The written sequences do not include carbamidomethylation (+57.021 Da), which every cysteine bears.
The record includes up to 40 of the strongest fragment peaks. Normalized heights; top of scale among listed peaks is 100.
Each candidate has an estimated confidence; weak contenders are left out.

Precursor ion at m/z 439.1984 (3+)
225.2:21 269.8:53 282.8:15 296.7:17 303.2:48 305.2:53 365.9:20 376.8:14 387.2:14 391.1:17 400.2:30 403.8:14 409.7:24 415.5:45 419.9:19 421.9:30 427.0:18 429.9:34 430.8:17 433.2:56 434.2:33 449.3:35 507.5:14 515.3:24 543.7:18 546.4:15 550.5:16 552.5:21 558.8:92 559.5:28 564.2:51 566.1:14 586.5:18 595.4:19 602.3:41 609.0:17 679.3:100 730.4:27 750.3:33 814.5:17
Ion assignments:
b2 or y3(2+) 225.2
y4(2+) 282.8
b7(2+) 376.8
p-H2O(3+) 433.2
y3 449.3
y9(2+) 546.4
y4 564.2
b5 566.1
y5 679.3
y6 750.3
Match: SHKNVADDCNR 0.99
PTMs: only the fixed ones; Molecular formula: C50H82N20O20S; Mass error: -0.1 ppm; Matched intensity: 30%; Bonds covered: 5 of 10; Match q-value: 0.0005; From protein: Sorting nexin (SNX6, A0A6J0VBB4); Location: 237-247; Stretches of unproven order: S1-H2, K3-V5, C9-R11

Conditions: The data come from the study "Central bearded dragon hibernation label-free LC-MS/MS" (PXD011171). In terms of species, the sample is from Pogona vitticeps. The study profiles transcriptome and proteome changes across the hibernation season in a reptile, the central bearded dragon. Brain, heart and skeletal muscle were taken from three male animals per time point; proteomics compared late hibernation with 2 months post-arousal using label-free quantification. Digestion was done with trypsin. Instrument = Orbitrap Fusion Lumos. The fragment scans are low resolution (about ±0.5 m/z).